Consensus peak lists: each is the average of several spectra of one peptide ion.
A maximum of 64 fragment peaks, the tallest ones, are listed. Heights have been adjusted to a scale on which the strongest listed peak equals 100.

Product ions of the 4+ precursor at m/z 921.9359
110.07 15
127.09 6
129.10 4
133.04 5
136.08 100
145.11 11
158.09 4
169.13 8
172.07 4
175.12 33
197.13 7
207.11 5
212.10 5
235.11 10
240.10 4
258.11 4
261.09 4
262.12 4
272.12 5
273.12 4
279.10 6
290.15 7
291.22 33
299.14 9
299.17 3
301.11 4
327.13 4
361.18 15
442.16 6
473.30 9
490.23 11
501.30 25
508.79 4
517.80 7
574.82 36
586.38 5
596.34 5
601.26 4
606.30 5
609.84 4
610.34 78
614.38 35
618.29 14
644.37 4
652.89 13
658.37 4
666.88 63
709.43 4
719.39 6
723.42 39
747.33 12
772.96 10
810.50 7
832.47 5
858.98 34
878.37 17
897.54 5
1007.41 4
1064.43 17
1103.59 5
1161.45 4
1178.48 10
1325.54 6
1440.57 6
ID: [iTRAQ4plex]-WGLLPVSHNALLVGDMAYYDFNGEMEQEADR
Certainty: 99%
Other candidates: none in contention
Molecular formula: C161[13C]3H242N41[15N]O51S2
Calculated mass: 3683.7147 Da
Explained intensity: 88%
Backbone bonds with an ion: 23 of 30
Order taken from the database: W1-L3, P5-V6, G14-D15, M16-Y19
Assignments: {"110.07": "immonium H", "136.08": "immonium Y", "145.11": "cleaved tag", "158.09": "y_1-NH3", "169.13": "internal PV-CO", "172.07": "internal NG", "175.12": "y_1", "197.13": "internal PV", "207.11": "internal AY-CO", "235.11": "internal AY", "240.10": "internal EQ-H2O", "258.11": "internal EQ", "261.09": "internal EM", "262.12": "internal FN", "272.12": "internal VGD", "273.12": "y_2-NH3", "279.10": "internal YD", "290.15": "y_2", "299.14": "internal YY-CO", "299.17": "internal NAL", "301.11": "internal NGE", "327.13": "internal YY", "361.18": "y_3", "442.16": "internal YYD", "473.30": "a_3", "490.23": "y_4", "501.30": "b_3", "508.79": "b_8-H2O++", "517.80": "b_8++", "574.82": "b_9++", "586.38": "a_4", "601.26": "y_5-NH3", "606.30": "internal PVSHNA", "610.34": "b_10++", "614.38": "b_4", "618.29": "y_5", "658.37": "b_11-NH3++", "666.88": "b_11++", "723.42": "b_12++", "747.33": "y_6", "772.96": "b_13++", "810.50": "b_6", "858.98": "b_15++", "878.37": "y_7", "897.54": "b_7", "1007.41": "y_8", "1064.43": "y_9", "1161.45": "y_10-NH3", "1178.48": "y_10", "1325.54": "y_11", "1440.57": "y_12"}

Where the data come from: organism=Plasmodium falciparum. Fragmentation = HCD.